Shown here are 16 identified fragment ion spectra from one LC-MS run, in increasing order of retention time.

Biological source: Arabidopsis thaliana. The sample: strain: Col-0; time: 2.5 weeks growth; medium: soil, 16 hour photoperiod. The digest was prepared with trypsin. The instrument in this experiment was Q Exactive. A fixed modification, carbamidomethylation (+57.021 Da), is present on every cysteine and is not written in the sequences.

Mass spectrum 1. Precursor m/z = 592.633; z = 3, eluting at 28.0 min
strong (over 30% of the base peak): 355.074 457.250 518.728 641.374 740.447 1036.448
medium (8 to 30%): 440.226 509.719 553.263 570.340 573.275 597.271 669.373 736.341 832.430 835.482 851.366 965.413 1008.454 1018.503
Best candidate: GRGGSTGYDNAVALPAGGR, probability 90%
Order taken from the database: G1-G7, P15-R19
Annotated peaks:
440.226  y5-NH3+
457.250  y5+
509.719  b11-H2O++
518.728  b11++
570.340  y6+
573.275  b7+
641.374  y7+
736.341  b8+
740.447  y8+
851.366  b9+
965.413  b10+
1008.454  a11+
1036.448  b11+

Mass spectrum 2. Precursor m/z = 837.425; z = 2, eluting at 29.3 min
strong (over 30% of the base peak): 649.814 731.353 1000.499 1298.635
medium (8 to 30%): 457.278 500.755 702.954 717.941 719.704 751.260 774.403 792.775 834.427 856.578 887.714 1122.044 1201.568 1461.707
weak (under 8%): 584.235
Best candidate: VIYPSNPESTEPVNK, probability 90%
Order taken from the database: V1-I2, S5-N6, P7-E8, S9-E11, P12-K15
Annotated peaks:
457.278  y4+
500.755  y9++
649.814  y12++
731.353  y13++
774.403  y7+
1000.499  y9+
1201.568  y11+
1298.635  y12+
1461.707  y13+

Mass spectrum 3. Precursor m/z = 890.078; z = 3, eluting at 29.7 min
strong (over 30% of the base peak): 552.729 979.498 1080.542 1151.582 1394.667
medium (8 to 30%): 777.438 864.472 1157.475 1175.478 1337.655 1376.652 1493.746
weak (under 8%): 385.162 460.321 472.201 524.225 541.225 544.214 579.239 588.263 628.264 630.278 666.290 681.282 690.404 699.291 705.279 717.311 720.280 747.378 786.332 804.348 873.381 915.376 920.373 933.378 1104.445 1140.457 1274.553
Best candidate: SPAESSSASENGAVGGEATDSSTETVIK, probability 99%
Order taken from the database: S1-S5, S6-A8, N11-G12, G16-E17, T23-E24, T25-K28
Annotated peaks:
460.321  y4+
472.201  b5+
541.225  b6-H2O+
628.264  b7-H2O+
690.404  y6+
699.291  b8-H2O+
717.311  b8+
747.378  y15++
777.438  y7+
786.332  b9-H2O+
804.348  b9+
864.472  y8+
915.376  b10-H2O+
933.378  b10+
979.498  y9+
1080.542  y10+
1104.445  b12+
1151.582  y11+
1157.475  b13-H2O+
1175.478  b13+
1274.553  b14+
1337.655  y13+
1376.652  y14-H2O+
1394.667  y14+
1493.746  y15+

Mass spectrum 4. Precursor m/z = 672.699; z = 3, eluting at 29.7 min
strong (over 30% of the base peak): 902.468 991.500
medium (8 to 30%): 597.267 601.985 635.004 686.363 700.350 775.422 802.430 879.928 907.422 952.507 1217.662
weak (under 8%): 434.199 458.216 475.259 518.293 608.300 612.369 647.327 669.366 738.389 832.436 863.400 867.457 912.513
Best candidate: LVAEKEELLSEKEEEIK, probability 99%
Order taken from the database: A3-E4, S10-E11, E13-K17
Annotated peaks:
601.985  y15+++
635.004  y16+++
647.327  y5+
738.389  y12++
775.422  y6+
802.430  y13++
902.468  y15++
912.513  b8+
991.500  y8+
1217.662  y10+

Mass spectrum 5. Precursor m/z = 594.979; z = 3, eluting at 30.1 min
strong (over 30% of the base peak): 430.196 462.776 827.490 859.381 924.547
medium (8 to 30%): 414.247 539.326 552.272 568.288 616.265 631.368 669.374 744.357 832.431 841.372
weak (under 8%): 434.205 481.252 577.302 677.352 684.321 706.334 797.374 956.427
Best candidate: KDKEAGDDPPVEEILK, probability 90%
Order taken from the database: K1-D7, P10-V11, E12-K16
Annotated peaks:
414.247  y7++
430.196  b8++
462.776  y8++
552.272  internal-PPVEE
631.368  y5+
744.357  b7+
827.490  y7+
841.372  b8-H2O+
859.381  b8+
924.547  y8+
956.427  b9+

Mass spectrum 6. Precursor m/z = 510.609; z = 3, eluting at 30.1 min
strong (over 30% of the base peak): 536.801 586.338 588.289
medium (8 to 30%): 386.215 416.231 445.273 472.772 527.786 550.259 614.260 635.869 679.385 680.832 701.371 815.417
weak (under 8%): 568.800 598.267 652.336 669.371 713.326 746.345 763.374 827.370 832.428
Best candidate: DGSVVQLTAVDNRR, probability 90%
Order taken from the database: D1-G2, T8-D11, N12-R14
Annotated peaks:
416.231  y7++
445.273  y3+
472.772  y8++
536.801  y9++
586.338  y10++
635.869  y11++
679.385  y12++

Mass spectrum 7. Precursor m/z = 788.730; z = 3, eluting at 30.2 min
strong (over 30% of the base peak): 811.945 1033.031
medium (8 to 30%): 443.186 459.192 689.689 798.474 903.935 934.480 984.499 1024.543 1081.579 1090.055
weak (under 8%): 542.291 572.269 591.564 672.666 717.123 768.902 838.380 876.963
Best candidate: GQNPTDEPQTSKGPEPDNVLLK, probability 90%
Order taken from the database: G1-Q2, T5-E7, P8-K12, G13-E15, P16-K22
Annotated peaks:
542.291  internal-PQTSK
798.474  y7+
811.945  y15++
984.499  y18++
1033.031  y19++
1081.579  y10+
1090.055  y20++

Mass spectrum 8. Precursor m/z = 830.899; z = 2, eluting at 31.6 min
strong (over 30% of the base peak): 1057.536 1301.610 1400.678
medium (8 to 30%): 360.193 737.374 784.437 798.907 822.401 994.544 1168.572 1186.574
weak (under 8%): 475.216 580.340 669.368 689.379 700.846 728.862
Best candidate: M[+15.9949]IVDEGSEGFGFTKK, probability 90%
Order taken from the database: M1-I2, G6-E8, G9-F10, G11-K15
Annotated peaks:
360.193  b3+
475.216  b4+
580.340  y5+
700.846  y13++
784.437  y7+
822.401  precursor-NH3++
1057.536  y10+
1168.572  y11-H2O+
1186.574  y11+
1301.610  y12+
1400.678  y13+

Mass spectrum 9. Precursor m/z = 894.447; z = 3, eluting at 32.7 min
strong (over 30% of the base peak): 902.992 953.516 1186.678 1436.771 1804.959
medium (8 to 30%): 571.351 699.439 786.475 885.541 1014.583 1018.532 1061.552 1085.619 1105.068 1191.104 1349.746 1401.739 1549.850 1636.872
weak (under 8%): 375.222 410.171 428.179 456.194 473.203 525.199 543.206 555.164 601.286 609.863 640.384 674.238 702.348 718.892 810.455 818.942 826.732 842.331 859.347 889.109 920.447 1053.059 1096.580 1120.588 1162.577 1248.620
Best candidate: SVDGNSSETPASLSYTAEVSKPVVEK, probability 99%
Order taken from the database: S1-N5, S7-E8, P10-A11, P22-V23, V24-K26
Annotated peaks:
375.222  y3+
473.203  b5+
543.206  b6-NH3+
571.351  y5+
699.439  y6+
718.892  y13++
786.475  y7+
818.942  y15++
859.347  b9-H2O+
885.541  y8+
902.992  y17++
953.516  y18++
1014.583  y9+
1061.552  y20++
1085.619  y10+
1105.068  y21++
1186.678  y11+
1349.746  y12+
1436.771  y13+
1549.850  y14+
1636.872  y15+
1804.959  y17+

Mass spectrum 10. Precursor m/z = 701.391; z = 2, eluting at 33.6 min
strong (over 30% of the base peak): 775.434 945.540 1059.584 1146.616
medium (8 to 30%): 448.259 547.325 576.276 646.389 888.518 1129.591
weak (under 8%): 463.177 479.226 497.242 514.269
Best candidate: AAISNGIEVVSVSR, probability 99%
Order taken from the database: A1-I3, V10-R14
Annotated peaks:
497.242  b6-NH3+
514.269  b6+
547.325  y5+
646.389  y6+
775.434  y7+
888.518  y8+
945.540  y9+
1059.584  y10+
1129.591  y11-NH3+
1146.616  y11+

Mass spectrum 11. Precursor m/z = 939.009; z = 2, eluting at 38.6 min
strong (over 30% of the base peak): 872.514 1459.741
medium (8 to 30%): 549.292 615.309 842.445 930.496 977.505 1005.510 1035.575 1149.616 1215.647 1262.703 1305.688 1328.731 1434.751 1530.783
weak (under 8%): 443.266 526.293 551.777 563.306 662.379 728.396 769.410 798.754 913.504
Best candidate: KSGGLGDLNYPLISDVTK, probability 99%
Order taken from the database: K1-L5, G6-D7, S14-D15, V16-K18
Annotated peaks:
443.266  b5+
526.293  internal-PLISD
549.292  y5+
551.777  b11++
615.309  b7+
662.379  y6+
728.396  b8+
842.445  b9+
872.514  y8+
930.496  precursor-NH3++
977.505  a10+
1005.510  b10+
1035.575  y9+
1149.616  y10+
1215.647  b12+
1262.703  y11+
1328.731  b13+
1434.751  y13+
1530.783  b15+

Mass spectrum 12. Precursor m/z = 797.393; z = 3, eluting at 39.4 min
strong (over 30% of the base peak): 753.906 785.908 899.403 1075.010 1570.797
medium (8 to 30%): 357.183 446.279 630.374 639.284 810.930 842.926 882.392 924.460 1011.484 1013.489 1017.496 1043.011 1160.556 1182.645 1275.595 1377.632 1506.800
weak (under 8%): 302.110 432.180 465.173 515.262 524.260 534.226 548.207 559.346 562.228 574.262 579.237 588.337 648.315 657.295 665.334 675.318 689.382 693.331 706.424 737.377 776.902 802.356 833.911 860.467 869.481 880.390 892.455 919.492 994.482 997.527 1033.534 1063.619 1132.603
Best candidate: LQDWYNPGSM[+15.9949]GKQYFLGLEK, probability 99%
Order taken from the database: L1-Q2, G8-M10, G11-K12, L16-K20
Annotated peaks:
357.183  b3+
559.346  y5+
689.382  y6-NH3+
706.424  y6+
737.377  y13++
753.906  y14-CH4SO++
776.902  y14-H2O++
785.908  y14++
802.356  b6-H2O+
810.930  y15-CH4SO++
833.911  y15-H2O++
842.926  y15++
869.481  y7+
892.455  y16-CH4SO++
899.403  b7-H2O+
924.460  y16++
997.527  y8+
1017.496  y17++
1043.011  y18-CH4SO++
1075.010  y18++
1182.645  y10+
1506.800  y14-CH4SO+
1570.797  y14+

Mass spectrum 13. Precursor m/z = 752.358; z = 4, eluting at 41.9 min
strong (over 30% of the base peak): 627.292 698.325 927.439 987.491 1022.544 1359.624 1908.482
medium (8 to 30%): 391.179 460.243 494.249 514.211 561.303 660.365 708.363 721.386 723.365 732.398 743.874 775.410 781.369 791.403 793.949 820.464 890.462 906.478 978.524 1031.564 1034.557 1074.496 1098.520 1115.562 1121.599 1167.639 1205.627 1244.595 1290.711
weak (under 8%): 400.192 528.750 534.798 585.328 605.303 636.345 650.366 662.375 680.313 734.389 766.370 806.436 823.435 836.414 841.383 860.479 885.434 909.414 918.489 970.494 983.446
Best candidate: HNFDLATQFFQQAVDEQPDNTHYLK, probability 90%
Order taken from the database: H1-D4, F10-V14, P18-D19, N20-K25
Annotated peaks:
391.179  b7-H2O++
400.192  b7++
494.249  y8++
514.211  b4+
528.750  b9-H2O++
627.292  b5+
680.313  y11++
698.325  b6+
775.410  y6+
781.369  b7-H2O+
909.414  b8-H2O+
927.439  b8+
987.491  y8+
1074.496  b9+
1098.520  y9-NH3+
1115.562  y9+
1244.595  y10+
1359.624  y11+

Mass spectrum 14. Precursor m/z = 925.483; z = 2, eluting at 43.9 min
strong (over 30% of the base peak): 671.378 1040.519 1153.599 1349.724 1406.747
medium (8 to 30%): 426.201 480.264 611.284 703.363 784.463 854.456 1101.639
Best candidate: SIGDAGPVIDAGGIFAYAR, probability 90%
Order taken from the database: S1-A5, P7-V8, D10-A11, G12-F15, A16-R19
Annotated peaks:
426.201  b5-H2O+
480.264  y4+
854.456  y8+
1040.519  y10+
1153.599  y11+
1349.724  y13+
1406.747  y14+

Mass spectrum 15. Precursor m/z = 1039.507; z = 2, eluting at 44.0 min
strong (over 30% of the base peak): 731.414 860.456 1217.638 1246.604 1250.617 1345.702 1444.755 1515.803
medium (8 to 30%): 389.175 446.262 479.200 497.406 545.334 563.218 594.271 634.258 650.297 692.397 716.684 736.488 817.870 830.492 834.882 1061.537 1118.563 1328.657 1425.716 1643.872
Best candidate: M[+15.9949]SAEGAAVQGSGWVWLGLDK, probability 90%
Order taken from the database: M1-E4, G5-A6, G10-W13, L16-K20
Annotated peaks:
545.334  y5+
563.218  b6+
634.258  b7+
731.414  y6+
830.492  y7+
1217.638  y11+
1328.657  y12-NH3+
1345.702  y12+
1444.755  y13+
1515.803  y14+
1643.872  y16+

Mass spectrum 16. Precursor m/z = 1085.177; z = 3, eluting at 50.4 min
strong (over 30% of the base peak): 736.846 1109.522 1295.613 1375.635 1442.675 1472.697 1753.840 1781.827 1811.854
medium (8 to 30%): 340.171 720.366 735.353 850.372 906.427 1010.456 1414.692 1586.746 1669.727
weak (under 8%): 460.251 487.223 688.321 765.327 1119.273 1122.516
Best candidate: [-17.0265]-QVQDDGDRLVWFPGANPPEWLDGSMIGDR, probability 90%
Order taken from the database: Q1-L9, P13-A15, P18-L21, G23-M25, I26-R29
Annotated peaks:
460.251  y4+
688.321  y12++
735.353  y7+
736.846  y13++
850.372  y8+
906.427  y17++
1010.456  b9+
1109.522  b10+
1122.516  y20++
1295.613  b11+
1375.635  y12+
1442.675  b12+
1472.697  y13+
1586.746  y14+
1753.840  a16+
1781.827  b16+
1811.854  y17+